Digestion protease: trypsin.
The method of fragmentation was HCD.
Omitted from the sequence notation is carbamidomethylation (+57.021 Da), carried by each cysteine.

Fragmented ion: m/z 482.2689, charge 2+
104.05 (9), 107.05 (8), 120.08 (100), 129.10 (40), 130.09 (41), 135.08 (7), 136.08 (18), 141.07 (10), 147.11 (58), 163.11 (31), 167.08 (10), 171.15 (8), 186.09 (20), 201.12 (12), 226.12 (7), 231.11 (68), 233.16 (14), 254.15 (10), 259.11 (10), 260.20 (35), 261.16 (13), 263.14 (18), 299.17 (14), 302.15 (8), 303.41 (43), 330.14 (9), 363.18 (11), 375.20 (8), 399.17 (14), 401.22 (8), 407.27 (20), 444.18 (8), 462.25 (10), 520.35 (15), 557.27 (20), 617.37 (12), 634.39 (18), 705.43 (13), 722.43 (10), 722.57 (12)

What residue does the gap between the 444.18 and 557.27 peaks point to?
Gap: 113.09 | Match: leucine or isoleucine (L/I) | Residue mass: 113.08

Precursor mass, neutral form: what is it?
Take the m/z, subtract 1.00728, multiply what remains by 2, and you get 962.523 Da.

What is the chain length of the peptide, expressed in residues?
9 residues.

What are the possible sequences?
SGQGNIFIK
Reliability: 98%

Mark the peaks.
y1 147.11
y2 260.20
y3 407.27
y4 520.35
y5 634.39
b4 330.14
b5 444.18
b6 557.27
y1-H2O 129.10
y1-NH3 130.09
y5-NH3 617.37
GQ internal 186.09
IF-CO internal 233.16
IF internal 261.16
NIF internal 375.20
Imm-F 120.08

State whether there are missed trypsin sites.
The peptide contains none.

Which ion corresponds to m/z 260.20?
m/z 260.20: y2, the last 2 residues (IK), charge 1+.

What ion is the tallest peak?
You are looking at Imm-F at m/z 120.08, which corresponds to the immonium ion of phenylalanine.

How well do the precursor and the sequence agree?
The calculated m/z comes out at 482.2665, for an error of +4.9 ppm.